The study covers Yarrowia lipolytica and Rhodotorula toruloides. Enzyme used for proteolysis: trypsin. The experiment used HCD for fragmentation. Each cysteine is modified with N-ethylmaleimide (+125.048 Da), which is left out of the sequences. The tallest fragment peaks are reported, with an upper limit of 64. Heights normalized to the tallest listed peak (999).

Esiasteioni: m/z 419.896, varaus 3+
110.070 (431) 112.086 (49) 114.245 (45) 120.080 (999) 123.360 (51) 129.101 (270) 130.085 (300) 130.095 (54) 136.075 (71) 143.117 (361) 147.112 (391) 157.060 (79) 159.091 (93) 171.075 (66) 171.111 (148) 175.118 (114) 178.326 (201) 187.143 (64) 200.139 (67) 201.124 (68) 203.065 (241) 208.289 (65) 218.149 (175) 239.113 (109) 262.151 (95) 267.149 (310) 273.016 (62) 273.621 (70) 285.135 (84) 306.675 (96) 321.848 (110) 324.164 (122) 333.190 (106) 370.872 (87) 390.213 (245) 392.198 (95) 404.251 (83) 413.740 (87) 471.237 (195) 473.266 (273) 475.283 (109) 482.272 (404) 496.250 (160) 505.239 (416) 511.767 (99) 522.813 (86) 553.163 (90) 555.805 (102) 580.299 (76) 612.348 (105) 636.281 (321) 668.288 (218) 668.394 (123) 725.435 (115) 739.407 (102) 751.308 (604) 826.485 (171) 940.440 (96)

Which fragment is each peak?
  120.08 immonium F
  110.07 immonium H
  482.27 y9(2+)
  147.11 y1
  143.12 internal VA-CO
  267.15 a2
  130.09 y1-NH3
  473.27 y9-H2O(2+)
  129.10 y1-H2O
  471.24 b8(2+)
  218.15 y2
  826.49 y8
  171.11 internal VA
  725.44 y7
  321.85 y9(3+)
  239.11 internal HT
  475.28 y5
  612.35 y6
  555.81 y10(2+)
  511.77 b9-H2O(2+)
  306.68 y6(2+)
  392.20 b6(2+)
  413.74 y8(2+)
  370.87 y10(3+)
  285.14 internal FH
  404.25 y4
  201.12 y2-NH3
  200.14 y2-H2O

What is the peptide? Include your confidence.
FFHTLHASVAK
Chance of being right: 0.99
Alternative assignments: none close